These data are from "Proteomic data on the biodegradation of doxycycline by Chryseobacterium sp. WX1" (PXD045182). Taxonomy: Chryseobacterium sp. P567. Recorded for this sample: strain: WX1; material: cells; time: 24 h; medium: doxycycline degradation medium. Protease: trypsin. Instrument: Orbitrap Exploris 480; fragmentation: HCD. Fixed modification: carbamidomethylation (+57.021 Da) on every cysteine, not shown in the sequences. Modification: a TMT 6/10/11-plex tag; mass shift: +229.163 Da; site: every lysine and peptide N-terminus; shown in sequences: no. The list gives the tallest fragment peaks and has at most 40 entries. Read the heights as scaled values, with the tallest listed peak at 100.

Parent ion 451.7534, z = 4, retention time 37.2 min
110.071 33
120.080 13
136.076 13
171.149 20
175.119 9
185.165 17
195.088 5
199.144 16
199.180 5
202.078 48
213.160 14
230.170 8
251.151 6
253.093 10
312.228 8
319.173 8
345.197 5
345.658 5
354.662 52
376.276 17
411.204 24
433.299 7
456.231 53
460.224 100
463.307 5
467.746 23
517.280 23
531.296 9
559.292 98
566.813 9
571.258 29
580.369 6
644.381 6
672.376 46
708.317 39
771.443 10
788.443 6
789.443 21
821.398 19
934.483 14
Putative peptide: DDVIVVLLHDHGSR
Est. probability: 0.99
Runners-up: none in contention
Molecular formula: C76[13C]4H131N22[15N]O24
Monoisotopic mass: 1802.9842 Da
Explained intensity: 84%
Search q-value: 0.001
Precursor neutral mass: 1802.984 Da
Order not fixed by the main ion series: G12-S13
Peak identities: {"b2": 460.22, "b3": 559.29, "y4": 456.23, "y6^2": 354.66, "b4": 672.38, "y6": 708.32, "imm(H)": 110.07, "y5": 571.26, "y7^2": 411.20, "y8^2": 467.75, "y9^2": 517.28, "int VV-28": 171.15, "y7": 821.40, "int VI-28": 185.17, "int VV": 199.14, "int VI": 213.16, "y8": 934.48, "b5": 771.44, "int HD": 253.09, "y1": 175.12, "y10^2": 566.81, "a3": 531.30, "cleaved tag": 230.17, "int VIV": 312.23, "y3": 319.17, "int LH": 251.15, "a4": 644.38, "b1": 345.20, "int HG": 195.09, "y6-18^2": 345.66}